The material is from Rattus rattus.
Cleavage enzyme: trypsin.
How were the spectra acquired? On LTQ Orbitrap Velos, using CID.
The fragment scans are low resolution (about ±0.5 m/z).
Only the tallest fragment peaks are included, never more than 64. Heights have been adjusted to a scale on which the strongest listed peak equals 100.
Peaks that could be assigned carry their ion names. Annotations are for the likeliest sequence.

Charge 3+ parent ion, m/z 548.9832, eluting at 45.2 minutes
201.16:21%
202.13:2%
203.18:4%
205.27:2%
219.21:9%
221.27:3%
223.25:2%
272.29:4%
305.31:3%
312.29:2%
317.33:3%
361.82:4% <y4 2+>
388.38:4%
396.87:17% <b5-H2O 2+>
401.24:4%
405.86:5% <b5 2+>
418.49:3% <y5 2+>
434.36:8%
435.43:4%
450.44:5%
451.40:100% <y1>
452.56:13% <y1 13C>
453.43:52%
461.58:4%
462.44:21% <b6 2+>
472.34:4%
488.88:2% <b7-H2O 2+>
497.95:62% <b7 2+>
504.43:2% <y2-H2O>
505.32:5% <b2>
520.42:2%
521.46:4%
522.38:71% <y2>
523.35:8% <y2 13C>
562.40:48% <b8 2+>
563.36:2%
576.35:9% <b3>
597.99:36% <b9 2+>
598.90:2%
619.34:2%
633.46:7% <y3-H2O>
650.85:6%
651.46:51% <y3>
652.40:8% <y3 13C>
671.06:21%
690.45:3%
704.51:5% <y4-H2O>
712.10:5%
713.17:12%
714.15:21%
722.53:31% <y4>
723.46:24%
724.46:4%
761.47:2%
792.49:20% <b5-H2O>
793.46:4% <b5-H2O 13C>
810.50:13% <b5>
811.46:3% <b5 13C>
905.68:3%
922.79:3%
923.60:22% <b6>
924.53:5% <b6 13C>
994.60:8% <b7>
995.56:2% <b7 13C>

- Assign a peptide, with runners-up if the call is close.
  #1 [+304.2054]-EAAFSLAEAK[+304.2054]	confident, 99%